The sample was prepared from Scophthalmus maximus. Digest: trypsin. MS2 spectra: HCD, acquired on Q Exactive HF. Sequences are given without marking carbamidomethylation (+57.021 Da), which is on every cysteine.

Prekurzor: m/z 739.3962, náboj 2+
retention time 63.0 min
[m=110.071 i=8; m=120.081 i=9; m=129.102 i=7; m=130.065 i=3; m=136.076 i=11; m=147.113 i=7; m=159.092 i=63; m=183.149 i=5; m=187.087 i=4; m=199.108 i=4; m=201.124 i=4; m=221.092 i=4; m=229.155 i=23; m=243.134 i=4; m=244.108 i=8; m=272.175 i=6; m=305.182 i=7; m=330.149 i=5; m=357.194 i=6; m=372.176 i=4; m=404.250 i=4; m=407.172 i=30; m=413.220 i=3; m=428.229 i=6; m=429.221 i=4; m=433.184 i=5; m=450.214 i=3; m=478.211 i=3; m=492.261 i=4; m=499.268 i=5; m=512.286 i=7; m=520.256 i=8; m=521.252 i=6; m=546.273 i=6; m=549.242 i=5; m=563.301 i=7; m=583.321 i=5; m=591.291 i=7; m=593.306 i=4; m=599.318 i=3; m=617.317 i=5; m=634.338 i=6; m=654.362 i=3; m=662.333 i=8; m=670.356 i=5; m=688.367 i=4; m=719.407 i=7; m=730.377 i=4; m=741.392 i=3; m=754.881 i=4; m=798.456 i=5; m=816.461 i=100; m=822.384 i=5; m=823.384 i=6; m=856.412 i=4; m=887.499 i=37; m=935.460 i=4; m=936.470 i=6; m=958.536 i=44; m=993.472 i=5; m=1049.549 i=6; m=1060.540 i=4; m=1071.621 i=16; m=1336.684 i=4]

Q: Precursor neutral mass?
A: 1476.778 Da, which is the difference m/z − 1.00728 multiplied by 2.

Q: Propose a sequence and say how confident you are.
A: YGWLAAPPAFVSAK
Conf.: 99%
Not ruled out: -

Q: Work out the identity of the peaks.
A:
mz,ion
120.08,Imm-F
129.10,y1-H2O
136.08,Imm-Y
147.11,y1
159.09,Imm-W
201.12,y2-NH3
221.09,b2
244.11,int GW
305.18,y3
357.19,int GWL
404.25,y4
407.17,b3
413.22,int PPAF
428.23,int GWLA
492.26,a4
512.29,int PPAFV
520.26,b4
563.30,a5
591.29,b5
599.32,int PPAFVS
634.34,a6
662.33,b6
719.41,y7
798.46,y8-H2O
816.46,y8
887.50,y9
958.54,y10
1071.62,y11